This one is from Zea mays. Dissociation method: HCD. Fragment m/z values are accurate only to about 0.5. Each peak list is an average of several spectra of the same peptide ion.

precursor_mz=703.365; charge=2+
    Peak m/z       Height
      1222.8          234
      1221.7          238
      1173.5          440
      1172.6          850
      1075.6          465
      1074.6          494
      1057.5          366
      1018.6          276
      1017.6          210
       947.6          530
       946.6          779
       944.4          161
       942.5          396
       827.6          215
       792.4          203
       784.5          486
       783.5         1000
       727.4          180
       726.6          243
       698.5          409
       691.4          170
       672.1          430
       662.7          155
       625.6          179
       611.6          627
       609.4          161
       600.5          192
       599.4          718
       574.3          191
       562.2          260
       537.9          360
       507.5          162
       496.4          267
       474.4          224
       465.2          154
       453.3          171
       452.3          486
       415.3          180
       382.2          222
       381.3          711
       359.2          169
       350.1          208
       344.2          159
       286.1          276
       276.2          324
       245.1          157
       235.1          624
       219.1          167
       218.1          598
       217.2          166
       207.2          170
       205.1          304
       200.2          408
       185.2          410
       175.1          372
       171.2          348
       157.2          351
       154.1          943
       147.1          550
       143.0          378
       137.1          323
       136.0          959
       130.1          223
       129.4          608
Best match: LAFGAYGTEHAIR
Conf.: confident, 99%
PTMs: none | Chemical formula: C64H96N18O18 | Theoretical neutral mass: 1404.7150 Da | Order taken from the database: L1-A2, T8-E9, A11-I12
Marked peaks: 783.5 = y7, 136.0 = immonium Y, 946.6 = y8, 611.6 = y11²⁺, 947.6 = y8+i, 1074.6 = y10, 784.5 = y7+i, 185.2 = b2, 175.1 = y1, 537.9 = y10²⁺, 157.2 = a2, 496.4 = y4, 726.6 = y6, 1221.7 = y11, 1017.6 = y9, 359.2 = y3